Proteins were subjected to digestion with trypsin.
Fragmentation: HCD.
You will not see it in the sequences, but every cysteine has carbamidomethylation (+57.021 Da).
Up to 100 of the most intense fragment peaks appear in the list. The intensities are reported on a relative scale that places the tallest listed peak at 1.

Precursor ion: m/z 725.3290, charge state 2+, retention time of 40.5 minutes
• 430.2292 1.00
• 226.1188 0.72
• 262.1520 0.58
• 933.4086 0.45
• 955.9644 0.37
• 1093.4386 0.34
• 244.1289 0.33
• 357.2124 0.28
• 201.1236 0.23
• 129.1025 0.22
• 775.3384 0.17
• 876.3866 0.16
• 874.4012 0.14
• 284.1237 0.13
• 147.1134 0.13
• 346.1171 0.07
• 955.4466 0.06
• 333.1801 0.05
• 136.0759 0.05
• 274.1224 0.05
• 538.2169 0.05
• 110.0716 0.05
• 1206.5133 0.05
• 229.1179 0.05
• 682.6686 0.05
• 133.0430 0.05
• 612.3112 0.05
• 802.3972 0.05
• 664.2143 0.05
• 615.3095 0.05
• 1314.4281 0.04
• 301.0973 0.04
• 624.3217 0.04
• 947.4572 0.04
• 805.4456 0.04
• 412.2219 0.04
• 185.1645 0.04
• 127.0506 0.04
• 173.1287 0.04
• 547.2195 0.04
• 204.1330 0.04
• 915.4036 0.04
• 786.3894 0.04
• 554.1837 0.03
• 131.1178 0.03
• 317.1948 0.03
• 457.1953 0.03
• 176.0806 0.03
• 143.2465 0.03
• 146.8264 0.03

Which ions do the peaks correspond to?
- y1-H2O, 129.1025
- immonium C(cam), 133.0430
- y1, 147.1134
- b2-H2O, 226.1188
- b2, 244.1289
- LC internal, 274.1224
- PAD internal, 284.1237
- y3, 333.1801
- CGQ internal, 346.1171
- b3, 357.2124
- y4-H2O, 412.2219
- y4, 430.2292
- y10-H2O^2, 538.2169
- y10^2, 547.2195
- y6, 615.3095
- y7, 775.3384
- y8, 876.3866
- y9-H2O, 915.4036
- y9, 933.4086
- y10, 1093.4386
- y11, 1206.5133

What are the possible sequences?
[Carbamyl]-TVLCGTCGQPADK (almost certain)